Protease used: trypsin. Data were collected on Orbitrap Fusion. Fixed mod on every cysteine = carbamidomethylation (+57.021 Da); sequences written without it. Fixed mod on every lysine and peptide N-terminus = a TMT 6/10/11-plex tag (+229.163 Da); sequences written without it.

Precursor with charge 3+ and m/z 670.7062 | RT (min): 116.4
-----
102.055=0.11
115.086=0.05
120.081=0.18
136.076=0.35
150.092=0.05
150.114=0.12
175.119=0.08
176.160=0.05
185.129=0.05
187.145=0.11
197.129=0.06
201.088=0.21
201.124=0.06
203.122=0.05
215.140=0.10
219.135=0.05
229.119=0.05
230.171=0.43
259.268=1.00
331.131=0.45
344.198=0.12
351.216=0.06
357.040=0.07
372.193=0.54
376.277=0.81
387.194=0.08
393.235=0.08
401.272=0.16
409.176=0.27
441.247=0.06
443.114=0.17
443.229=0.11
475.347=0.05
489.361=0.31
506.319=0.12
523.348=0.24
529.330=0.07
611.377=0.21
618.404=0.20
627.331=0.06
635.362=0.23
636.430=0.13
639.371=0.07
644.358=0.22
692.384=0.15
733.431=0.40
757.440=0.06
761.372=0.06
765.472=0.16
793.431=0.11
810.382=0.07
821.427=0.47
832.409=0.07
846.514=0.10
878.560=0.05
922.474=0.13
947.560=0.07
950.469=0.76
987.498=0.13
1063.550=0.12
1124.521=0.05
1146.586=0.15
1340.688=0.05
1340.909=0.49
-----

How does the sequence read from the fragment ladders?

Neutral mass 2009.097 Da (precursor m/z 670.7062, 3+).

y series (read from the C-terminus; start 19.018, water plus a proton):
y1 376.277: +357.259 = K(+229.16)
y2 489.361: +113.084 = L/I
y3 618.404: +129.043 = E
y4 733.431: +115.027 = D
y5 846.514: +113.083 = L/I
y6 947.560: +101.046 = T
Subtracting the last y ion from MH+: 1062.54 = a stretch that the mass alone does not identify

Reading the b ions from the N-terminus, with a proton (1.007) as the start:
b1 393.235: +392.228 = Y with the terminal +229.16
b2 506.319: +113.084 = L/I
b3 635.362: +129.043 = E
b4 692.384: +57.022 = G
b5 821.427: +129.043 = E
b6 950.469: +129.042 = E
b7 1063.550: +113.081 = L/I

YLEGEEITIDELK, calculated mass 2009.097 Da, is the peptide that was matched. These steps cannot tell L from I.

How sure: very high
Annotation: 102.055 is Imm-E | 136.076 is Imm-Y | 230.171 is intact tag | 376.277 is y1 | 393.235 is b1 | 489.361 is y2 | 506.319 is b2 | 618.404 is y3 | 635.362 is b3 | 692.384 is b4 | 733.431 is y4 | 793.431 is a5 | 821.427 is b5 | 846.514 is y5 | 922.474 is a6 | 947.560 is y6 | 950.469 is b6 | 1063.550 is b7 | 1146.586 is b8-18